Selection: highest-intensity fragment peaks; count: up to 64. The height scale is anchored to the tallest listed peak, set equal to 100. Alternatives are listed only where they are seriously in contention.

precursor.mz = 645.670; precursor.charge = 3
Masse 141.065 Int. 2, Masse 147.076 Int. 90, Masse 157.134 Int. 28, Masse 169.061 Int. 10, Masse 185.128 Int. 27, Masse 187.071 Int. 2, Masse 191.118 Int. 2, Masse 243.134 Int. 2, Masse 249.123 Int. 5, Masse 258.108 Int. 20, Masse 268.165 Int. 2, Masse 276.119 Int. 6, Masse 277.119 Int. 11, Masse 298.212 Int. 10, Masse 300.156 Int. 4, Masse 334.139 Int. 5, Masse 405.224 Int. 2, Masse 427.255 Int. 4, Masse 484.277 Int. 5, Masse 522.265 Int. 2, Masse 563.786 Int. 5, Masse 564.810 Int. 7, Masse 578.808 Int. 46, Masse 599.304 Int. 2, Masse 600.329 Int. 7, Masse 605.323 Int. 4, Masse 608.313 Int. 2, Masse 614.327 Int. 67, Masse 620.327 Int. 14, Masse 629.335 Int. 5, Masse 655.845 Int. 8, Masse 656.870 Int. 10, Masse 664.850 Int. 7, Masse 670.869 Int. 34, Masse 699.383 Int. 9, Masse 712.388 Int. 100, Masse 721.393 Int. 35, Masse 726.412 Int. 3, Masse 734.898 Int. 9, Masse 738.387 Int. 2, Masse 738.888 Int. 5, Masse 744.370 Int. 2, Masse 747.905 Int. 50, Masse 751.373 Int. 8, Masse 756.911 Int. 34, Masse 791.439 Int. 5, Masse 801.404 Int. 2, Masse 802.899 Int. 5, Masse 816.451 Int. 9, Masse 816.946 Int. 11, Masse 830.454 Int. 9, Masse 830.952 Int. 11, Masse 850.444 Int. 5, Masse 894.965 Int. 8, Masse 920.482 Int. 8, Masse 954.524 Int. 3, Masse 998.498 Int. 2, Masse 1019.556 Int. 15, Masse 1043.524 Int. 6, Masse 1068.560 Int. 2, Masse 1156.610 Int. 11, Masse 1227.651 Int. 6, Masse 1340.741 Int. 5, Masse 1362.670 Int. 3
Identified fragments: 147.076 [y2+], 157.134 [a2+], 169.061 [int. EG-H2O], 185.128 [b2+], 187.071 [int. EG], 243.134 [int. LE], 249.123 [int. FE-CO], 258.108 [y3-H2O+], 276.119 [y3+], 277.119 [int. FE], 298.212 [b3+], 300.156 [int. LEG], 334.139 [int. FEG], 427.255 [b4+], 484.277 [b5+], 578.808 [b11++], 605.323 [b12-H2O++], 614.327 [b12++], 670.869 [b13++], 712.388 [b14-H2O++], 721.393 [b14++], 747.905 [b15-H2O++], 756.911 [b15++], 791.439 [b8+], 894.965 [b17++], 920.482 [b9+], 1019.556 [b10+], 1156.610 [b11+], 1227.651 [b12+], 1340.741 [b13+]
Putative peptide: ALLEGLGHEVHALTAFEGA
Probability correct: 0.99
Modifications: none | Formula: C87H135N23O27 | Backbone bonds with an ion: 14 of 18 | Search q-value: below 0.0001 | Organism: Paracoccus denitrificans | Observed mass: 1933.988 Da | Order not shown by the fragments: A1-L2, L6-H8, G18-A19

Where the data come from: The sample comes from Paracoccus denitrificans SD1. Sample conditions: material: cells. Protein digestion was performed with trypsin. The measurements used Orbitrap Exploris 480 as the mass spectrometer and HCD for fragmentation.